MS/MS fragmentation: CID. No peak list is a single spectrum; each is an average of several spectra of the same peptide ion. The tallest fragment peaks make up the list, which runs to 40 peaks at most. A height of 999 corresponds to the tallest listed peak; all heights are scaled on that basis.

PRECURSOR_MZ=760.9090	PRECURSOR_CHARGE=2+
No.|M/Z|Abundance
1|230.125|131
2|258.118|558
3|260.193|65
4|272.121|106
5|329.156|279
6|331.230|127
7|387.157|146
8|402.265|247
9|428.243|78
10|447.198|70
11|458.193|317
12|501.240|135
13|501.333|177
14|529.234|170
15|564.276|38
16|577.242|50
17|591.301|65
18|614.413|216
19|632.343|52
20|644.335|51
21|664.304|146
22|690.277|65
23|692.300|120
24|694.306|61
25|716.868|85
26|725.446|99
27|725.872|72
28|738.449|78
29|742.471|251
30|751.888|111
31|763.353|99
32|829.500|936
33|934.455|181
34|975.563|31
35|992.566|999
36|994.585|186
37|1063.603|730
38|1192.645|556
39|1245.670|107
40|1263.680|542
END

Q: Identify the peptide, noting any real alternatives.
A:
#1 AWAEAYSQLVAAIK: 0.99

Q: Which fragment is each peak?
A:
ion	m/z
y2	260.19
y3	331.23
y4	402.27
y5	501.33
y6	614.41
y7	742.47
y8	829.50
y9	992.57
y10	1063.60
y11	1192.65
y12	1263.68
y12^2	632.34
b2	258.12
b3	329.16
b4	458.19
b5	529.23
b6	692.30
y7-NH3	725.45
y12-H2O	1245.67
y13-NH3^2	716.87
a2	230.13
a5	501.24
a6	664.30
parent-H2O^2	751.89
int AEA	272.12
int WAE	387.16
int SQLV	428.24